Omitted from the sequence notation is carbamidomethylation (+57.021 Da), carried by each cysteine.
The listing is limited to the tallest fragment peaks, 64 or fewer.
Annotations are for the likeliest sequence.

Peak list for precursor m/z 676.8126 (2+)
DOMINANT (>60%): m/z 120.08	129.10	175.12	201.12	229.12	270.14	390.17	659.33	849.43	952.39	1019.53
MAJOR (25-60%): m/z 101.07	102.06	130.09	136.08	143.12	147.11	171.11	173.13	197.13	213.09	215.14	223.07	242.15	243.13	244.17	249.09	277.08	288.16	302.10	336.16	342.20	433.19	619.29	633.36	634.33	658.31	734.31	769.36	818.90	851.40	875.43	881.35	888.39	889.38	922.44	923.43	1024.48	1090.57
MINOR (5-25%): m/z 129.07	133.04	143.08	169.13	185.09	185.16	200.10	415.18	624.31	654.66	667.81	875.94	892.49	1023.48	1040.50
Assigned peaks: 102.06 imm. E, 175.12 y1, 270.14 b3-H2O, 288.16 b3, 619.29 y5, 667.81 parent-H2O^2+, 734.31 y6, 881.35 y7, 888.39 y8-CH4SO, 952.39 y8
Rank 1: SSLLAM[Oxidation]DPEAM[Oxidation]R, probability 0.98
PTMs: oxidation on M6 and oxidation on M11; Precursor mass error: -0.4 ppm; Explained intensity: 20%; Bond coverage: 6 of 11

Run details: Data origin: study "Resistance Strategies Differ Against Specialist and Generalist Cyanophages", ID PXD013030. The sample: organism: Synechococcus; treatment: cyanophage infection. Digest: trypsin. The peptide ions were fragmented by HCD; the mass spectrometer was Q Exactive.